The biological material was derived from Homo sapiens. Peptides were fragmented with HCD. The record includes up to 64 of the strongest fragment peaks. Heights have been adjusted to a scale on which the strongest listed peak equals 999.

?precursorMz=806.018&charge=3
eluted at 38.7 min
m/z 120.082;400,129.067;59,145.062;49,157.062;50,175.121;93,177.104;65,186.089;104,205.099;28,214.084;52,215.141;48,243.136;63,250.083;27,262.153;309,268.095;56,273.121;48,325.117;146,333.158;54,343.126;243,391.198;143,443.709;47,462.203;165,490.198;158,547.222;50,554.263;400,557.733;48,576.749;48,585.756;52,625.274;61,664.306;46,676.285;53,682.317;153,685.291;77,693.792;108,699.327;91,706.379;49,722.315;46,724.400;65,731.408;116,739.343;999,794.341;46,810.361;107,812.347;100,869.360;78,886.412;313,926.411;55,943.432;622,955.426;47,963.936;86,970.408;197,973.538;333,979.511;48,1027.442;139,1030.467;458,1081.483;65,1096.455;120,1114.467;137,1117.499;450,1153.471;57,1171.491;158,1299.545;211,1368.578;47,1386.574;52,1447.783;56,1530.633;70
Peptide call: [Gln->pyro-Glu]-QSSGFGQHGTGSGQSSGFGQYESR, 99%
Calculated monoisotopic mass: 2415.0112 Da; Explained intensity: 83%; Protein: Filaggrin-2 (FLG2, Q5D862); Organism: Homo sapiens; Order taken from the database: Q1-G4, Q7-H8
Fragment assignments: imm. F (120.082); internal-SG (145.062); y1 (175.121); internal-GF-CO (177.104); internal-GQ (186.089); internal-GF (205.099); y2 (262.153); b3-H2O (268.095); internal-SGQ (273.121); b4-H2O (325.117); internal-FGQ (333.158); b4 (343.126); y3 (391.198); y7^2 (443.709); a5 (462.203); b5 (490.198); b6 (547.222); y4 (554.263); b12^2 (557.733); y5-H2O (664.306); y5 (682.317); b15^2 (693.792); y6-NH3 (722.315); y6 (739.343); y16-NH3^2 (794.341); b8 (812.347); b9 (869.360); y7 (886.412); y8-NH3 (926.411); y8 (943.432); y19-NH3^2 (955.426); y19^2 (963.936); b10 (970.408); b11 (1027.442); y9 (1030.467); b12-H2O (1096.455); b12 (1114.467); y10 (1117.499); b13-H2O (1153.471); b13 (1171.491); b14 (1299.545); b15-H2O (1368.578); b15 (1386.574); b17 (1530.633)